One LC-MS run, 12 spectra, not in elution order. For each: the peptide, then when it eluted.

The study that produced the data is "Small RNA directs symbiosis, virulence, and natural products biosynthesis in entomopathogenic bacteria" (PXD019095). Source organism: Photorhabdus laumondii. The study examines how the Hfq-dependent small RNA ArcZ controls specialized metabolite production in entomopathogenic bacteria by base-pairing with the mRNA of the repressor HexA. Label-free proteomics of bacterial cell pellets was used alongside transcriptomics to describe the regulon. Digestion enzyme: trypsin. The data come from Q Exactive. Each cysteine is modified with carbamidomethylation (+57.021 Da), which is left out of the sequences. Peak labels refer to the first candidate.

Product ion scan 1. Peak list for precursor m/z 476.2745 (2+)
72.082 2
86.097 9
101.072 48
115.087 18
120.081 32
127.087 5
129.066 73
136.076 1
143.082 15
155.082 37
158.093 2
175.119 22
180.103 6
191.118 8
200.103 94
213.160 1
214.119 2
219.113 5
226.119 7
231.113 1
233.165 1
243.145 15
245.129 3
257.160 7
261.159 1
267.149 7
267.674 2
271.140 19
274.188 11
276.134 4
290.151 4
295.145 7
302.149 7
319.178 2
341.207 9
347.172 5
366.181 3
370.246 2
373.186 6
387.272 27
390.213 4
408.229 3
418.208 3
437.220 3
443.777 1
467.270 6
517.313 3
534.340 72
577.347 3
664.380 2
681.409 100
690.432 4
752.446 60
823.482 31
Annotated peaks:
| m/z | ion |
|---|---|
| 175.119 | y1 |
| 274.188 | y2 |
| 387.272 | y3 |
| 534.340 | y4 |
| 267.674 | y4^2 |
| 681.409 | y5 |
| 341.207 | y5^2 |
| 752.446 | y6 |
| 823.482 | y7 |
| 129.066 | b2 |
| 200.103 | b3 |
| 271.140 | b4 |
| 418.208 | b5 |
| 158.093 | y1-17 |
| 257.160 | y2-17 |
| 370.246 | y3-17 |
| 517.313 | y4-17 |
| 664.380 | y5-17 |
| 101.072 | a2 |
| 243.145 | a4 |
| 390.213 | a5 |
| 467.270 | p-18^2 |
| 115.087 | int AA-28 |
| 143.082 | int AA |
| 191.118 | int AF-28 |
| 213.160 | int IV |
| 214.119 | int AAA |
| 219.113 | int AF |
| 233.165 | int FI-28 |
| 261.159 | int FI |
| 267.149 | int FF-28 |
| 290.151 | int AAF |
| 295.145 | int FF |
| 366.181 | int AFF |
| 408.229 | int FFI |
| 437.220 | int AAFF |
| 72.082 | immonium V |
| 86.097 | immonium L/I |
| 120.081 | immonium F |
ID: GAAAFFIVR
Assignment confidence: 0.99
Eluted at 49.3 min

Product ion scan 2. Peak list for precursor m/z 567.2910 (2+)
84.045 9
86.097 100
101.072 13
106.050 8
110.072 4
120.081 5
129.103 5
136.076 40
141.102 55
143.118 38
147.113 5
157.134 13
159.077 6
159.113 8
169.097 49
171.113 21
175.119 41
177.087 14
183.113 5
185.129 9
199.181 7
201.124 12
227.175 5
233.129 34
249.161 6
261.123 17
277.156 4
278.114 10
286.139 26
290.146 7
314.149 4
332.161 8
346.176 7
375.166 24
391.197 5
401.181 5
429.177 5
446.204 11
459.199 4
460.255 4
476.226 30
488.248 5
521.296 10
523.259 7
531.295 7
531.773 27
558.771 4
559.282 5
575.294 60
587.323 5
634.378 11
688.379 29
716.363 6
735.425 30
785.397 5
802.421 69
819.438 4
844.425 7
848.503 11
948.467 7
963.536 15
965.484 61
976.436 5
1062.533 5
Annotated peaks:
| m/z | ion |
|---|---|
| 175.119 | y1 |
| 290.146 | y2 |
| 476.226 | y3 |
| 575.294 | y4 |
| 688.379 | y5 |
| 802.421 | y6 |
| 965.484 | y7 |
| 1062.533 | y8 |
| 531.773 | y8^2 |
| 169.097 | b2 |
| 332.161 | b3 |
| 446.204 | b4 |
| 459.199 | y3-17 |
| 785.397 | y6-17 |
| 948.467 | y7-17 |
| 523.259 | y8-17^2 |
| 314.149 | b3-18 |
| 429.177 | b4-17 |
| 141.102 | a2 |
| 233.129 | int PY-28 |
| 261.123 | int PY |
| 278.114 | int YN |
| 375.166 | int PYN |
| 391.197 | int YNI |
| 401.181 | int VWD |
| 488.248 | int PYNI |
| 587.323 | int PYNIV |
| 86.097 | immonium L/I |
| 136.076 | immonium Y |
ID: APYNIVWDR
Assignment confidence: 0.99
Eluted at 41.5 min

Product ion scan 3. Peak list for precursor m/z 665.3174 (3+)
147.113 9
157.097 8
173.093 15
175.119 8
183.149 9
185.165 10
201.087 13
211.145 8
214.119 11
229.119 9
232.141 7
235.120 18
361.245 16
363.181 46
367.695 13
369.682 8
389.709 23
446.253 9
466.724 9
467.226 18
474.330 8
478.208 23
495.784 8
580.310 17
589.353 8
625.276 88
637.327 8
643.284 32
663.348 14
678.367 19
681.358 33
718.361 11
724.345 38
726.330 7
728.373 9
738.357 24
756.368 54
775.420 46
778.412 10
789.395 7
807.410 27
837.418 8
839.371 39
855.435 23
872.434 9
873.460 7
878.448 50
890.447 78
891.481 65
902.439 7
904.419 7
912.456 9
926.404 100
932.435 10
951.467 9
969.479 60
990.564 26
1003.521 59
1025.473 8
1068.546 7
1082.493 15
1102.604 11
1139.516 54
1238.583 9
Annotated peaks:
| m/z | ion |
|---|---|
| 175.119 | y1 |
| 232.141 | y2 |
| 363.181 | y3 |
| 478.208 | y4 |
| 625.276 | y5 |
| 724.345 | y6 |
| 839.371 | y7 |
| 926.404 | y8 |
| 1025.473 | y9 |
| 1082.493 | y10 |
| 1139.516 | y11 |
| 1238.583 | y12 |
| 235.120 | b2 |
| 643.284 | b6 |
| 756.368 | b7 |
| 855.435 | b8 |
| 912.456 | b9 |
| 969.479 | b10 |
| 1068.546 | b11 |
| 738.357 | b7-18 |
| 369.682 | b7-18^2 |
| 837.418 | b8-18 |
| 951.467 | b10-18 |
| 728.373 | a7 |
| 157.097 | int VG |
| 214.119 | int VGG |
ID: HPGSYTIVGGVSDVFDMGR
Assignment confidence: 0.99
Probable second peptide in the scan: LSHEITPLVLDGEDLTLK, charge 3, m/z 665.03; its peaks: y1 147.113, y3 361.245, b4 467.226, y4 474.330, b5 580.310, y5 589.353, b6 681.358, y7 775.420, b7 778.412, y8 890.447, b8 891.481, b9 990.564, y9 1003.521, y10 1102.604
Eluted at 56.8 min

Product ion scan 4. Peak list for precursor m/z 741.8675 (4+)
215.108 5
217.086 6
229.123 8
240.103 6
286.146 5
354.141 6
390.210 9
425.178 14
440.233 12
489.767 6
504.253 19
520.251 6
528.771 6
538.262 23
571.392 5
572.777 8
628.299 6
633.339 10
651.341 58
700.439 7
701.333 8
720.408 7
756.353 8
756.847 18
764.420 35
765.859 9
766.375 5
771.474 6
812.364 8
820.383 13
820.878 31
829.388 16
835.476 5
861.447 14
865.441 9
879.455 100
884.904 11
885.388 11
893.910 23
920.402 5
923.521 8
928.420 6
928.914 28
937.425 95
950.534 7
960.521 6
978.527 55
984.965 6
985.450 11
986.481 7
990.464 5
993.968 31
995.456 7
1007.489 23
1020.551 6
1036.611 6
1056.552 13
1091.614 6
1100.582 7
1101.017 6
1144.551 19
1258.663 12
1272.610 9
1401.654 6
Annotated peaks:
| m/z | ion |
|---|---|
| 390.210 | y3 |
| 504.253 | y4 |
| 1007.489 | y8 |
| 1144.551 | y9 |
| 572.777 | y9^2 |
| 1272.610 | y10 |
| 1401.654 | y11 |
| 701.333 | y11^2 |
| 829.388 | y13^2 |
| 893.910 | y14^2 |
| 937.425 | y15^2 |
| 993.968 | y16^2 |
| 354.141 | b3 |
| 425.178 | b4 |
| 538.262 | b5 |
| 651.341 | b6 |
| 879.455 | b8 |
| 440.233 | b8^2 |
| 978.527 | b9 |
| 489.767 | b9^2 |
| 1091.614 | b10 |
| 990.464 | y8-17 |
| 628.299 | y10-17^2 |
| 756.353 | y12-18^2 |
| 756.847 | y12-17^2 |
| 820.383 | y13-18^2 |
| 820.878 | y13-17^2 |
| 884.904 | y14-18^2 |
| 885.388 | y14-17^2 |
| 928.420 | y15-18^2 |
| 928.914 | y15-17^2 |
| 984.965 | y16-18^2 |
| 985.450 | y16-17^2 |
| 520.251 | b5-18 |
| 633.339 | b6-18 |
| 861.447 | b8-18 |
| 960.521 | b9-18 |
| 950.534 | a9 |
| 217.086 | int SE |
| 229.123 | int LD |
ID: ESHALLLDVLSEQQEQHQDLFNSQR
Assignment confidence: 0.95
Eluted at 56.8 min

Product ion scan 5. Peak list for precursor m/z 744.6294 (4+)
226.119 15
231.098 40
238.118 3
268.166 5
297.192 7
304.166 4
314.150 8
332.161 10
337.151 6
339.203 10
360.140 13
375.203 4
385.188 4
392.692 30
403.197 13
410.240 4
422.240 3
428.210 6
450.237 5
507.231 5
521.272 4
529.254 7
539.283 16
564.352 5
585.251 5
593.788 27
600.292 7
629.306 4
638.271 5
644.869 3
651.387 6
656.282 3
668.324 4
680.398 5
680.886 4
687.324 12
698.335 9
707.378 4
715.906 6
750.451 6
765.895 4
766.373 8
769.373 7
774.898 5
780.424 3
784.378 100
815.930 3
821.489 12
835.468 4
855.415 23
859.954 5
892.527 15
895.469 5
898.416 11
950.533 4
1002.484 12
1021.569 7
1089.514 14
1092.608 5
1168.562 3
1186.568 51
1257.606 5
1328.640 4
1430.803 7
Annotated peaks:
| m/z | ion |
|---|---|
| 529.254 | y5 |
| 600.292 | y6 |
| 687.324 | y7 |
| 784.378 | y8 |
| 392.692 | y8^2 |
| 855.415 | y9 |
| 428.210 | y9^2 |
| 1002.484 | y10 |
| 1089.514 | y11 |
| 1186.568 | y12 |
| 593.788 | y12^2 |
| 1257.606 | y13 |
| 629.306 | y13^2 |
| 1328.640 | y14 |
| 231.098 | b2 |
| 360.140 | b3 |
| 585.251 | b5 |
| 698.335 | b6 |
| 769.373 | b7 |
| 898.416 | b8 |
| 774.898 | b15^2 |
| 859.954 | b17^2 |
| 895.469 | b18^2 |
| 766.373 | y8-18 |
| 1168.562 | y12-18 |
| 765.895 | b15-18^2 |
| 226.119 | int PQ |
| 268.166 | int PVA |
| 297.192 | int PAK |
| 314.150 | int PSF-18 |
| 332.161 | int PSF |
| 339.203 | int PQI |
| 403.197 | int APSF |
| 410.240 | int PQIA |
| 507.231 | int PSAGGH |
| 539.283 | int PQIAE |
| 564.352 | int PAKPVA |
ID: TEEPQIAEPAKPVASVAAPSFAPSAGGHMK
Assignment confidence: 0.99
Eluted at 39.1 min

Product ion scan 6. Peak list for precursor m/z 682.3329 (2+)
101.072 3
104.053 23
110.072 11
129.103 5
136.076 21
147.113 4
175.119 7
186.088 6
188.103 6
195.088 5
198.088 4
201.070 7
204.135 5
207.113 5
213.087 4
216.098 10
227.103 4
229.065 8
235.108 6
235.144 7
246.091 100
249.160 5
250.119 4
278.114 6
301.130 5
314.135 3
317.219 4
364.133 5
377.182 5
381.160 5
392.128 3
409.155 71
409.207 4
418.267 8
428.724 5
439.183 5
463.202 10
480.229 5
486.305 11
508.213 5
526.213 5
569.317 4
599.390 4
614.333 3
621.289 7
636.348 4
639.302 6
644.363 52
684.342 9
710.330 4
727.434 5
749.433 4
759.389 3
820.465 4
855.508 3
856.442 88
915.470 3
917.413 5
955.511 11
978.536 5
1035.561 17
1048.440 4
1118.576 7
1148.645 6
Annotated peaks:
| m/z | ion |
|---|---|
| 147.113 | y1 |
| 418.267 | y4 |
| 644.363 | y6 |
| 759.389 | y7 |
| 856.442 | y8 |
| 428.724 | y8^2 |
| 955.511 | y9 |
| 1118.576 | y10 |
| 246.091 | b2 |
| 409.155 | b3 |
| 129.103 | y1-18 |
| 229.065 | b2-17 |
| 392.128 | b3-17 |
| 381.160 | a3 |
| 213.087 | int PD |
| 227.103 | int PE |
| 250.119 | int NY-28 |
| 278.114 | int NY |
| 314.135 | int PES |
| 377.182 | int NYV |
| 409.207 | int VPDP |
| 439.183 | int PDPE |
| 526.213 | int PDPES |
| 639.302 | int PDPESI |
| 104.053 | immonium M |
| 136.076 | immonium Y |
ID: MNYVPDPESIAK
Assignment confidence: 0.99
Eluted at 39.0 min

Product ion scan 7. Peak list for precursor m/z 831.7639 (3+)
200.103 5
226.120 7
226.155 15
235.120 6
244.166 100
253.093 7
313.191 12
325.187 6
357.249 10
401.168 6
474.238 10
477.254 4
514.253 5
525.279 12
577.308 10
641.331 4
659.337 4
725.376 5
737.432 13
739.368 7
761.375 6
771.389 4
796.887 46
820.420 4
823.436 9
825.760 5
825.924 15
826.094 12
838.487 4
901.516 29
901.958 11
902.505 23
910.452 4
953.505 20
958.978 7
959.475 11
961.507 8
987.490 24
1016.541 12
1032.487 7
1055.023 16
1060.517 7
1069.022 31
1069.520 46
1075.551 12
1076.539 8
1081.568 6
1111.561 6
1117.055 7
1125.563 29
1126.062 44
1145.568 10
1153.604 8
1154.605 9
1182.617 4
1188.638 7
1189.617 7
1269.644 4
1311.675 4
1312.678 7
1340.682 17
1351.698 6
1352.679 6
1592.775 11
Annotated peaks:
| m/z | ion |
|---|---|
| 244.166 | y2 |
| 357.249 | y3 |
| 901.516 | y8 |
| 1016.541 | y9 |
| 1153.604 | y10 |
| 577.308 | y10^2 |
| 1311.675 | y12 |
| 525.279 | b5 |
| 737.432 | b7 |
| 838.487 | b8 |
| 953.505 | b9 |
| 477.254 | b9^2 |
| 1081.568 | b10 |
| 1182.617 | b11 |
| 1269.644 | b12 |
| 1340.682 | b13 |
| 739.368 | b14^2 |
| 1592.775 | b15 |
| 796.887 | b15^2 |
| 901.958 | b17^2 |
| 958.978 | b18^2 |
| 987.490 | b19^2 |
| 1069.022 | b20^2 |
| 1125.563 | b21^2 |
| 226.155 | y2-18 |
| 1060.517 | b20-17^2 |
| 1117.055 | b21-17^2 |
| 1154.605 | a11 |
| 1312.678 | a13 |
| 825.760 | p-18^3 |
| 826.094 | p-17^3 |
| 253.093 | int HD |
| 325.187 | int PLN |
| 902.505 | y8 isotope |
| 959.475 | b18^2 isotope |
| 1069.520 | b20^2 isotope |
| 1126.062 | b21^2 isotope |
ID: GVRPDLVTDQTSAHDPLNGYLPK
Assignment confidence: 0.99
Eluted at 43.5 min

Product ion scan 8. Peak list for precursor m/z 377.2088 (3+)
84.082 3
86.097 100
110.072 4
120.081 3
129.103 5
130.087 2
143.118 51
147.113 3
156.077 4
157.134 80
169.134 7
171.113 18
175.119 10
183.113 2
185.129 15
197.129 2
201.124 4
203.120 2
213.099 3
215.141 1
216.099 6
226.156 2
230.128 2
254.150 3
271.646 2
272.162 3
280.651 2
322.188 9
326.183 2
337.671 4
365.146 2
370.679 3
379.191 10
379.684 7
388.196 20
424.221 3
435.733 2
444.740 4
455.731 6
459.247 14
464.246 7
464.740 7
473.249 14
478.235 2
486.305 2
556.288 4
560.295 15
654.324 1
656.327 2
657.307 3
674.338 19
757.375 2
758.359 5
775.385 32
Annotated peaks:
| m/z | ion |
|---|---|
| 175.119 | y1 |
| 322.188 | y2 |
| 459.247 | y3 |
| 230.128 | y3^2 |
| 560.295 | y4 |
| 280.651 | y4^2 |
| 674.338 | y5 |
| 337.671 | y5^2 |
| 775.385 | y6 |
| 388.196 | y6^2 |
| 444.740 | y7^2 |
| 473.249 | y8^2 |
| 185.129 | b2 |
| 271.646 | y4-18^2 |
| 656.327 | y5-18 |
| 657.307 | y5-17 |
| 757.375 | y6-18 |
| 758.359 | y6-17 |
| 379.191 | y6-18^2 |
| 379.684 | y6-17^2 |
| 435.733 | y7-18^2 |
| 464.246 | y8-18^2 |
| 464.740 | y8-17^2 |
| 157.134 | a2 |
| 143.118 | int LG-28 |
| 171.113 | int LG |
| 197.129 | int LT-18 |
| 215.141 | int LT |
| 216.099 | int TN |
| 254.150 | int GLT-18 |
| 272.162 | int GLT |
| 86.097 | immonium L/I |
| 110.072 | immonium H |
| 120.081 | immonium F |
ID: ALGLTNTHFR
Assignment confidence: 0.99
Eluted at 26.1 min

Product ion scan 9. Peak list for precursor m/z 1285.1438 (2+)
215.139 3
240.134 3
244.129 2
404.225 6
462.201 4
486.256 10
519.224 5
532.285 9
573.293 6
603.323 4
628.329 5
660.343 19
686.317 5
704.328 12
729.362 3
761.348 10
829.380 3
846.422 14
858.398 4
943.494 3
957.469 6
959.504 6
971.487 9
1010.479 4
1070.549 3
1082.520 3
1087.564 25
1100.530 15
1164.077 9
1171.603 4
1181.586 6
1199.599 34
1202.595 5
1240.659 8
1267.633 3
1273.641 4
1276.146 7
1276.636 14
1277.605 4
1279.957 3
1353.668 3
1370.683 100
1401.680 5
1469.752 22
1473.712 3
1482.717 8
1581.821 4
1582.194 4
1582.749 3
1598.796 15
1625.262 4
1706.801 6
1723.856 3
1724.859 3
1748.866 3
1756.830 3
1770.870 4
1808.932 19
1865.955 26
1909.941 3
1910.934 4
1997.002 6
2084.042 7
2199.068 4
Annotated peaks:
| m/z | ion |
|---|---|
| 404.225 | y3 |
| 532.285 | y4 |
| 603.323 | y5 |
| 660.343 | y6 |
| 846.422 | y7 |
| 959.504 | y8 |
| 1087.564 | y9 |
| 1202.595 | y10 |
| 1273.641 | y11 |
| 1370.683 | y12 |
| 1469.752 | y13 |
| 1598.796 | y14 |
| 1808.932 | y16 |
| 1865.955 | y17 |
| 1997.002 | y18 |
| 2084.042 | y19 |
| 2199.068 | y20 |
| 1164.077 | y21^2 |
| 486.256 | b4 |
| 573.293 | b5 |
| 704.328 | b6 |
| 761.348 | b7 |
| 858.398 | b8 |
| 971.487 | b9 |
| 1100.530 | b10 |
| 1199.599 | b11 |
| 1482.717 | b14 |
| 1723.856 | b16 |
| 1909.941 | b17 |
| 1070.549 | y9-17 |
| 1353.668 | y12-17 |
| 686.317 | b6-18 |
| 1082.520 | b10-18 |
| 1181.586 | b11-18 |
| 215.139 | a2 |
| 943.494 | a9 |
| 1171.603 | a11 |
| 1276.146 | p-18^2 |
| 1276.636 | p-17^2 |
| 244.129 | int KD |
| 462.201 | int KDSM |
| 1724.859 | b16 isotope |
| 1910.934 | b17 isotope |
ID: IEKDSMGPIEVPADQLWGAQTQR
Assignment confidence: 0.99
Eluted at 51.7 min

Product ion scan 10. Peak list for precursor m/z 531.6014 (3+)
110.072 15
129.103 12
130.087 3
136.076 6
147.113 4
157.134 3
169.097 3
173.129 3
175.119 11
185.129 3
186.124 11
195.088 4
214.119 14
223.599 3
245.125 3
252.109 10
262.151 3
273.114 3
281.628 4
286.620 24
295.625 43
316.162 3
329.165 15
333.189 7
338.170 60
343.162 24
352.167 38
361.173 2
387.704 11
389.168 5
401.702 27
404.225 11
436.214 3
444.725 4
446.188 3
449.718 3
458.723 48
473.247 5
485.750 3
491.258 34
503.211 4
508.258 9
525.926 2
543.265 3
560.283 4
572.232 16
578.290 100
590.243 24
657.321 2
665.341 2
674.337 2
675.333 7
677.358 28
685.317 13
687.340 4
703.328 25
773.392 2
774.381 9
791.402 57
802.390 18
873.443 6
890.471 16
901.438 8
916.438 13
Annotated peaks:
| m/z | ion |
|---|---|
| 175.119 | y1 |
| 262.151 | y2 |
| 333.189 | y3 |
| 404.225 | y4 |
| 491.258 | y5 |
| 578.290 | y6 |
| 677.358 | y7 |
| 791.402 | y8 |
| 890.471 | y9 |
| 195.088 | b2 |
| 252.109 | b3 |
| 389.168 | b4 |
| 446.188 | b5 |
| 223.599 | b5^2 |
| 503.211 | b6 |
| 590.243 | b7 |
| 295.625 | b7^2 |
| 703.328 | b8 |
| 352.167 | b8^2 |
| 802.390 | b9 |
| 401.702 | b9^2 |
| 916.438 | b10 |
| 458.723 | b10^2 |
| 508.258 | b11^2 |
| 245.125 | y2-17 |
| 316.162 | y3-17 |
| 473.247 | y5-18 |
| 560.283 | y6-18 |
| 773.392 | y8-18 |
| 774.381 | y8-17 |
| 873.443 | y9-17 |
| 572.232 | b7-18 |
| 286.620 | b7-18^2 |
| 685.317 | b8-18 |
| 343.162 | b8-18^2 |
| 449.718 | b10-18^2 |
| 543.265 | b12-17^2 |
| 657.321 | b15-18^2 |
| 361.173 | a4 |
| 675.333 | a8 |
| 525.926 | p-17^3 |
| 186.124 | int VN-28 |
| 214.119 | int VN |
| 110.072 | immonium H |
ID: HGGHGGSIVNVSSAASR
Assignment confidence: 0.99
Eluted at 15.9 min

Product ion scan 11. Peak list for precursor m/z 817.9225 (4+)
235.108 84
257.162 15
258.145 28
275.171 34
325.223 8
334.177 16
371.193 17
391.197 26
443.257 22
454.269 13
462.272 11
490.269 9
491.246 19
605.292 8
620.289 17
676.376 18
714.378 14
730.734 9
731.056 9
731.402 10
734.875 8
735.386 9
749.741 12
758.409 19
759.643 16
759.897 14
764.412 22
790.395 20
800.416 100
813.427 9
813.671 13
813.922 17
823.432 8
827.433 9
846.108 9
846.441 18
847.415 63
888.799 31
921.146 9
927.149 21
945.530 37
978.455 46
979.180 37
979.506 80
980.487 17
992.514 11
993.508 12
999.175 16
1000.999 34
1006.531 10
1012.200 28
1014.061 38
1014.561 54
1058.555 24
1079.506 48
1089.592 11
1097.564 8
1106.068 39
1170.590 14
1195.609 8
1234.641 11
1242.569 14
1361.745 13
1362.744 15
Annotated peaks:
| m/z | ion |
|---|---|
| 275.171 | y2 |
| 491.246 | y4 |
| 620.289 | y5 |
| 790.395 | y7 |
| 847.415 | y8 |
| 978.455 | y9 |
| 1079.506 | y10 |
| 1242.569 | y11 |
| 1000.999 | y18^2 |
| 1106.068 | y20^2 |
| 1170.590 | y21^2 |
| 1234.641 | y22^2 |
| 823.432 | y22^3 |
| 888.799 | y24^3 |
| 927.149 | y25^3 |
| 979.180 | y27^3 |
| 1012.200 | y28^3 |
| 235.108 | b2 |
| 334.177 | b3 |
| 391.197 | b4 |
| 490.269 | b5 |
| 605.292 | b6 |
| 1058.555 | b10 |
| 945.530 | b18^2 |
| 1014.061 | b19^2 |
| 676.376 | b19^3 |
| 730.734 | b20^3 |
| 764.412 | b21^3 |
| 846.108 | b24^3 |
| 257.162 | y2-18 |
| 258.145 | y2-17 |
| 1097.564 | y20-17^2 |
| 462.272 | a5 |
| 813.427 | p-18^4 |
| 813.671 | p-17^4 |
| 325.223 | int PVK |
| 371.193 | int VGVD |
| 454.269 | int PVKE |
| 813.922 | p-17^4 isotope |
| 846.441 | b24^3 isotope |
| 979.506 | y27^3 isotope |
| 1014.561 | b19^2 isotope |
ID: AYVGVDPVKEPIPVRPTAHYTMGGIETDQK
Assignment confidence: 0.99
Eluted at 41.2 min

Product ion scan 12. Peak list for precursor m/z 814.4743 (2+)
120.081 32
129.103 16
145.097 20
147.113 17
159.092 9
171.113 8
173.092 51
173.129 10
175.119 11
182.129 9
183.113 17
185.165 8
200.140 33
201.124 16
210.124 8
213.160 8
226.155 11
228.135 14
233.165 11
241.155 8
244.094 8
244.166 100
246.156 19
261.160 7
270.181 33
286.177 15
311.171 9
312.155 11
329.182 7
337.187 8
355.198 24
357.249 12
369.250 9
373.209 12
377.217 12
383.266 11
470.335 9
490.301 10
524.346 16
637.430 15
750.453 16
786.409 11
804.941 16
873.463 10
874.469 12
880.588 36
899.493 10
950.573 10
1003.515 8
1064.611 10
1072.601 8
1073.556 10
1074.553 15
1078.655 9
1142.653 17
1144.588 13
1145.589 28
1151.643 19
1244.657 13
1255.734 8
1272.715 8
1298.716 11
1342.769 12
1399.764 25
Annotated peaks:
| m/z | ion |
|---|---|
| 147.113 | y1 |
| 244.166 | y2 |
| 357.249 | y3 |
| 470.335 | y4 |
| 880.588 | y8 |
| 1142.653 | y10 |
| 1255.734 | y11 |
| 1342.769 | y12 |
| 173.092 | b2 |
| 286.177 | b3 |
| 373.209 | b4 |
| 129.103 | y1-18 |
| 226.155 | y2-18 |
| 383.266 | y7-18^2 |
| 1078.655 | y10-64 |
| 355.198 | b4-18 |
| 145.097 | a2 |
| 524.346 | int PSLIL |
| 637.430 | int PSLILI |
ID: TALSLDM(+15.99)PSLILIPK
Assignment confidence: 0.99
Probable second peptide in the scan: QVTFSNSIFIITTR, charge 2, m/z 813.95; its peaks: y1 175.119, b2 228.135, b3 329.182, y3 377.217, y4 490.301, y6 750.453, y8 950.573, y9 1064.611, y10 1151.643, y11 1298.716, y12 1399.764
Eluted at 66.4 min